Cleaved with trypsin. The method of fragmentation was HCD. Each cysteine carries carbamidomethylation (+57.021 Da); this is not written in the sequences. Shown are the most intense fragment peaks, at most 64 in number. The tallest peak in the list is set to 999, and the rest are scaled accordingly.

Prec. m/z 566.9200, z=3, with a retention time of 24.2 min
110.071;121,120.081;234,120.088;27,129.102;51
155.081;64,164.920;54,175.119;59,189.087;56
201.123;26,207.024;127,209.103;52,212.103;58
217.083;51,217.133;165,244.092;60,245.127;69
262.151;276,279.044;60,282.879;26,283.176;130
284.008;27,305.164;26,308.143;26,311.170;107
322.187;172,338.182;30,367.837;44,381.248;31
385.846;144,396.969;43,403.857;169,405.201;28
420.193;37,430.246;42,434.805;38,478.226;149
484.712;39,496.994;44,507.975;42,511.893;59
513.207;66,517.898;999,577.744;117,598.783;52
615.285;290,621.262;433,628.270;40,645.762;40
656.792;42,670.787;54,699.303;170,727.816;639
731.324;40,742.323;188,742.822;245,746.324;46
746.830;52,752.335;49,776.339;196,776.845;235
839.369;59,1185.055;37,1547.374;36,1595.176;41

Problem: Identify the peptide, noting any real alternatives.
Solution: FPGGVSGEESHHSESR (confidence 99%)

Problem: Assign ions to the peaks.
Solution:
y1 +R 175.119
y2 +S 262.151
y4 +SE 478.226
y5 +H 615.285
y5++ 308.143
y6 +H 752.335
y7 +S 839.369
y7++ 420.193
y8++ +E 484.712
y10++ +GE 577.744
y11++ +S 621.262
y12++ +V 670.787
y13++ +G 699.303
y14++ +G 727.816
y15++ +P 776.339
y15+++ 517.898
b2 +FP 245.127
b8 731.324
a2 217.133
PG internal 155.081
ES-CO internal 189.087
PGG internal 212.103
ES internal 217.083
PGGV internal 311.170
imm. H 110.071
imm. F 120.081
y15++ isotope 776.845